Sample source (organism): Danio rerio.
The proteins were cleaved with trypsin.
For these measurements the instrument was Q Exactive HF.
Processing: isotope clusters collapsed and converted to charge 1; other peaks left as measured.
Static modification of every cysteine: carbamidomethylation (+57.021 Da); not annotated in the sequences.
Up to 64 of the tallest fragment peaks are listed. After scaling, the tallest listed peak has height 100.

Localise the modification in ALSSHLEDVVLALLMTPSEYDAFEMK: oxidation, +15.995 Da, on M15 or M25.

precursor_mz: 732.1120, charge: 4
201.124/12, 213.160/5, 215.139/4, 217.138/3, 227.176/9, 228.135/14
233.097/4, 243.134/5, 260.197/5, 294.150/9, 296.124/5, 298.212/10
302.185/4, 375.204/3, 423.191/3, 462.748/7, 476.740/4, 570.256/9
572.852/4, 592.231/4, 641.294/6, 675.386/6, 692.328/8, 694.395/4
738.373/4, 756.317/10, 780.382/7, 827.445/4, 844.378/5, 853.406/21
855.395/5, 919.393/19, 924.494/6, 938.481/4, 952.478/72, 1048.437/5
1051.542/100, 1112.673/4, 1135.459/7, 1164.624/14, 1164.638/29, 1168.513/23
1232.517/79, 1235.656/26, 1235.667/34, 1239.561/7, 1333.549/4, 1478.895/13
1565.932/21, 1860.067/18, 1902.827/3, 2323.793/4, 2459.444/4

M25 is the site: ALSSHLEDVVLALLMTPSEYDAFEM[Oxidation]K. Judged by y6 at 756.317, y7 at 919.393 and y10 at 1232.517, the fit is to M25 and not to M15.

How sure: high
Assigned peaks: 201.124 = int LS, 213.160 = int VL, 215.139 = int LE-CO, 227.176 = int LL, 233.097 = int MT, 243.134 = int LE, 294.150 = y2, 298.212 = int LAL, 423.191 = y3, 476.740 = b9^2+, 570.256 = y4, 641.294 = y5, 692.328 = y6-CH4SO, 738.373 = b7, 756.317 = y6, 853.406 = b8, 919.393 = y7, 952.478 = b9, 1048.437 = y8, 1051.542 = b10, 1135.459 = y9, 1164.624 = b11, 1168.513 = y10-CH4SO, 1232.517 = y10, 1235.667 = b12, 1333.549 = y11